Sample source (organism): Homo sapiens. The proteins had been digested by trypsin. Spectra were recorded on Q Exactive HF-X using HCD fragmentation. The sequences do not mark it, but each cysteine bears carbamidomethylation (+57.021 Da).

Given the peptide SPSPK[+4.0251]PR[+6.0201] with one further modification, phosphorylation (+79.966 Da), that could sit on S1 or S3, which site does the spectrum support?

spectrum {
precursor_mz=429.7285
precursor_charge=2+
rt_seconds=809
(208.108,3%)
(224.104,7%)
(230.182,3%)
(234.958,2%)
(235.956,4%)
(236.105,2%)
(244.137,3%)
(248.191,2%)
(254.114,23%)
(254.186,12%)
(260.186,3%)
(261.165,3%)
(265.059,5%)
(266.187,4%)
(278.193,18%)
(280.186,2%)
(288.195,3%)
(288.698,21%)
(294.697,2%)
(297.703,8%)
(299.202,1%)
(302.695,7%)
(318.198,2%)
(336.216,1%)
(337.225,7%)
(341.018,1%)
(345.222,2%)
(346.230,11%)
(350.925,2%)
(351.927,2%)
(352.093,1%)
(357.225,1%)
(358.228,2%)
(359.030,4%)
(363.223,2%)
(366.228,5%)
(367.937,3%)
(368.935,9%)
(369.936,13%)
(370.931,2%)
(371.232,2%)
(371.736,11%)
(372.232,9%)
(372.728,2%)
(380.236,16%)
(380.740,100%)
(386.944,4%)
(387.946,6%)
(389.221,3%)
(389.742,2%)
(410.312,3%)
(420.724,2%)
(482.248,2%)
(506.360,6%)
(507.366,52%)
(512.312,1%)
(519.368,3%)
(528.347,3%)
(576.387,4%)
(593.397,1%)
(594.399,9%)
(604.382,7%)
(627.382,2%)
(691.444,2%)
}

A modification at S1 accounts for y5++ at 297.703, y6++ at 346.230 and y5 at 594.399, whereas one at S3 does not. S1 carries the modification: S[+79.9663]PSPK[+4.0251]PR[+6.0201].

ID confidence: secure, 98%
Fragment matches:
y2: 278.19
y3: 410.31
y4: 507.37
y4++: 254.19
y5: 594.40
y5++: 297.70
y6++: 346.23
b2: 265.06
b3: 352.09
y2-NH3: 261.17
y5-H2O: 576.39
y5-H2O++: 288.70
y6-H2O++: 337.23
b3-H3PO4: 254.11
prec-H3PO4++: 380.74
prec-H2O++: 420.72
int PK[+4.0251]: 230.18